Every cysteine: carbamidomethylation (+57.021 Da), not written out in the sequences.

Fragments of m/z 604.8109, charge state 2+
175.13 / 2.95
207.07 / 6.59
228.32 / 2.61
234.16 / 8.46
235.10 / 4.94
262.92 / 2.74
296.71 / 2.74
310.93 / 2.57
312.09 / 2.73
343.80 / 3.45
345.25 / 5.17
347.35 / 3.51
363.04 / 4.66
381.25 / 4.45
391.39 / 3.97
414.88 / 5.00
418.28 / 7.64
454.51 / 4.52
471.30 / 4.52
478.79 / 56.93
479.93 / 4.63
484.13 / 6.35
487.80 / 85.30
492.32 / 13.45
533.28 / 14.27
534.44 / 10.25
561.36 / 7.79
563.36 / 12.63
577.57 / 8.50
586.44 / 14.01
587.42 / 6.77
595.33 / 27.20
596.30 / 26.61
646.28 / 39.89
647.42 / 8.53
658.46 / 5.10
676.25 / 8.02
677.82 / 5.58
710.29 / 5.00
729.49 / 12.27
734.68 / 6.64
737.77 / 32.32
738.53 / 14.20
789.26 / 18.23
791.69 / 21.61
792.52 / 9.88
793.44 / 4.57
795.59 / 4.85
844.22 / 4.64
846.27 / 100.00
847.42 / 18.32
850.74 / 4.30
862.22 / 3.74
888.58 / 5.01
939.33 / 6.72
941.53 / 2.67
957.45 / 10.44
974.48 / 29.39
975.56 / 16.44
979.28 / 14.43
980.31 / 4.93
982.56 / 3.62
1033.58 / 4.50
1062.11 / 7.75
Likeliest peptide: SFQGE(me)IDALSK
Match confidence: high, 90%
Elemental formula: C53H85N13O19 | Intensity explained: 56% | Bonds covered: 9 of 10 | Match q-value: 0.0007 | Protein match: Homeobox protein cut-like 1 (CUX1, P39880) | Residues: 59-69 | Taxon: Homo sapiens | Measured neutral mass: 1207.607 Da | Residues whose order the peaks leave open: S10-K11
Explained peaks:
175.13 / 2.95 [unknown]
207.07 / 6.59 [a2]
228.32 / 2.61 [unknown]
234.16 / 8.46 [y2]
235.10 / 4.94 [unknown]
262.92 / 2.74 [unknown]
296.71 / 2.74 [unknown]
310.93 / 2.57 [unknown]
312.09 / 2.73 [unknown]
343.80 / 3.45 [unknown]
345.25 / 5.17 [b3-H2O]
347.35 / 3.51 [y3]
363.04 / 4.66 [b3]
381.25 / 4.45 [unknown]
391.39 / 3.97 [unknown]
414.88 / 5.00 [unknown]
418.28 / 7.64 [y4]
454.51 / 4.52 [unknown]
471.30 / 4.52 [unknown]
478.79 / 56.93 [y9-H2O++]
479.93 / 4.63 [unknown]
484.13 / 6.35 [unknown]
487.80 / 85.30 [y9++]
492.32 / 13.45 [unknown]
533.28 / 14.27 [y5]
534.44 / 10.25 [unknown]
561.36 / 7.79 [y10++]
563.36 / 12.63 [b5]
577.57 / 8.50 [unknown]
586.44 / 14.01 [unknown]
587.42 / 6.77 [unknown]
595.33 / 27.20 [unknown]
596.30 / 26.61 [unknown]
646.28 / 39.89 [y6]
647.42 / 8.53 [y6 isotope]
658.46 / 5.10 [unknown]
676.25 / 8.02 [b6]
677.82 / 5.58 [unknown]
710.29 / 5.00 [unknown]
729.49 / 12.27 [unknown]
734.68 / 6.64 [unknown]
737.77 / 32.32 [unknown]
738.53 / 14.20 [unknown]
789.26 / 18.23 [y7]
791.69 / 21.61 [unknown]
792.52 / 9.88 [unknown]
793.44 / 4.57 [unknown]
795.59 / 4.85 [unknown]
844.22 / 4.64 [b8-H2O]
846.27 / 100.00 [y8]
847.42 / 18.32 [y8 isotope]
850.74 / 4.30 [unknown]
862.22 / 3.74 [b8]
888.58 / 5.01 [unknown]
939.33 / 6.72 [unknown]
941.53 / 2.67 [unknown]
957.45 / 10.44 [b9-H2O or y9-NH3]
974.48 / 29.39 [y9]
975.56 / 16.44 [unknown]
979.28 / 14.43 [unknown]
980.31 / 4.93 [unknown]
982.56 / 3.62 [unknown]
1033.58 / 4.50 [unknown]
1062.11 / 7.75 [unknown]

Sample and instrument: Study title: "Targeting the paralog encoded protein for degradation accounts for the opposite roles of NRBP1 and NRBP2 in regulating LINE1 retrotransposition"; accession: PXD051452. Source species: Homo sapiens. The study asks how the paralogous pseudokinases NRBP1 and NRBP2 regulate LINE1 retrotransposition. Endogenous NRBP1/2 was immunoprecipitated from MCF-7 cells with an antibody recognising both proteins and compared with a normal rabbit IgG control, in three replicates, to define the interactome. Conditions of this sample: strain: MCF-7; material: cells; extract: immunoprecipitate, in-gel trypsin digest. Digested with trypsin. Fragment tolerance: 0.5 m/z.